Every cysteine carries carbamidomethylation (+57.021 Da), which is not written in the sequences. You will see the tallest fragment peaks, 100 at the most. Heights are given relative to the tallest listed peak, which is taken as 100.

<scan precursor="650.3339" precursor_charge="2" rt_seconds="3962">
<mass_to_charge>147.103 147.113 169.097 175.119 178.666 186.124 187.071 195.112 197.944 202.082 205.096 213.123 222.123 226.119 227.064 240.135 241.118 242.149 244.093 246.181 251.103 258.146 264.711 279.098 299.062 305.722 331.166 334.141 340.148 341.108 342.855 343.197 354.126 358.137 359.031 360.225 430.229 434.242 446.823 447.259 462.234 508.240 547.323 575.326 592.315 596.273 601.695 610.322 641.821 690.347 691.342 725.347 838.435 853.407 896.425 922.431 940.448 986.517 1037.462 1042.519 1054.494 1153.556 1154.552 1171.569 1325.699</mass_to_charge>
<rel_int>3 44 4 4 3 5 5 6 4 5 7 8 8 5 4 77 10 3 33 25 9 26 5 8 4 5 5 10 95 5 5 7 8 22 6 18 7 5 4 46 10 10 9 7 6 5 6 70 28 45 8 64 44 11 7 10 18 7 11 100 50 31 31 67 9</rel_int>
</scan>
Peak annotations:
- y1 +K, 147.113
- y2 +V, 246.181
- y3 +N, 360.225
- y4 +S, 447.259
- y5 +Y, 610.322
- y6 +D, 725.347
- y7 +I, 838.435
- y9 +GF, 1042.519
- y10 +E, 1171.569
- b2 +KE, 258.146
- b4 +GF, 462.234
- b5 +I, 575.326
- b6 +D, 690.347
- b7 +Y, 853.407
- b8 +S, 940.448
- b9 +N, 1054.494
- b10 +V, 1153.556
- y3-NH3, 343.197
- y4-NH3, 430.229
- y5-H2O, 592.315
- y10-NH3, 1154.552
- b2-H2O, 240.135
- b2-NH3, 241.118
- b8-H2O, 922.431
- b9-NH3, 1037.462
- a4, 434.242
- a5, 547.323
- prec-NH3++, 641.821
- int. EG, 187.071
- int. SN, 202.082
- int. GF, 205.096
- int. YS, 251.103
- int. DY, 279.098
- int. EGF, 334.141
Best match: KEGFIDYSNVK (confidence 0.99)
Modified residues: none
Elemental formula: C59H90N14O19
Calculated mass: 1298.6507 Da
Matched intensity: 75%
Cleavages seen: 9 of 10
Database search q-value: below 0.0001
Source protein: Large ribosomal subunit protein uL24 (rplX, Q6MPB7)
Protein positions: 55-65
Organism: Bdellovibrio bacteriovorus
Order not fixed by the main ion series: G3-F4

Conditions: Experimental condition: organism: Bdellovibrio bacteriovorus; material: cells; extract: whole cell extract; method: Q Exactive, HCD, 120 min gradient. Proteins were proteolysed with trypsin. Spectra were acquired by HCD fragmentation.